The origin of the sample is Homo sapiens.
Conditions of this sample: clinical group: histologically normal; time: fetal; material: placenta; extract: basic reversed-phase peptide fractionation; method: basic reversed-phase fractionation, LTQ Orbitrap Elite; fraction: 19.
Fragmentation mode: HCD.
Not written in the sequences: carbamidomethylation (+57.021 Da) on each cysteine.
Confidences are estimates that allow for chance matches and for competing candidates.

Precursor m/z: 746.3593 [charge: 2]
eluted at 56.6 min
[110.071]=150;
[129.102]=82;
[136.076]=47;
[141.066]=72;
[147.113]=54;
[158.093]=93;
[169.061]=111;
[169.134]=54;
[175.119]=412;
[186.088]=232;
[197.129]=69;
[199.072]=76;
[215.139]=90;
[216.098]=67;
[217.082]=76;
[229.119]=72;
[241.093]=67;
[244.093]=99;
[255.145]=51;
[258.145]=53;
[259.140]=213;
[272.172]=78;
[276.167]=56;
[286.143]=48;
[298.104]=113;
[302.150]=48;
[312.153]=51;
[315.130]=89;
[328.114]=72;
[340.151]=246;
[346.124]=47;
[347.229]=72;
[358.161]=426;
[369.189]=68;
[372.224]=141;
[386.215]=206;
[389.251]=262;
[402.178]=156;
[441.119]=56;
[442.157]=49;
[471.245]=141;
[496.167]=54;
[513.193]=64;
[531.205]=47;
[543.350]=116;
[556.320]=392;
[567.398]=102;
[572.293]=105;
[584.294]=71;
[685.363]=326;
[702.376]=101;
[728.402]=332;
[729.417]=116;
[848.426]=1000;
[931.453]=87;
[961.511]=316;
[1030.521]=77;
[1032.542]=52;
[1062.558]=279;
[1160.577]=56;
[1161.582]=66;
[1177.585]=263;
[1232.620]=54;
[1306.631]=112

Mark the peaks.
[(175.119, "y1+"), (272.172, "y2+"), (386.215, "y4+"), (556.320, "y6+"), (685.363, "y7+"), (848.426, "y8+"), (961.511, "y9+"), (1062.558, "y10+"), (1177.585, "y11+"), (1306.631, "y12+"), (186.088, "b2+"), (315.130, "b3+"), (531.205, "b5+"), (255.145, "y2-NH3+"), (369.189, "y4-NH3+"), (169.061, "b2-NH3+"), (298.104, "b3-NH3+"), (513.193, "b5-H2O+"), (158.093, "a2+"), (197.129, "internal-TI-H2O"), (199.072, "internal-DT-H2O"), (215.139, "internal-TI"), (216.098, "internal-NQ[Deamidated]-CO"), (217.082, "internal-DT"), (244.093, "internal-NQ[Deamidated]"), (328.114, "internal-Q[Deamidated]DT-H2O"), (346.124, "internal-Q[Deamidated]DT"), (136.076, "immonium Y")]

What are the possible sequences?
ANQ[Deamidated]DTIYEGIGGPR
Estimated probability: 0.99
Other candidates: nothing close

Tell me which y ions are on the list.
y1, y2, y4, y6, y7, y8, y9, y10, y11 and y12.

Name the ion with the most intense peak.
Identity of m/z 848.426: y8+ - the last 8 residues (YEGIGGPR), charge 1+.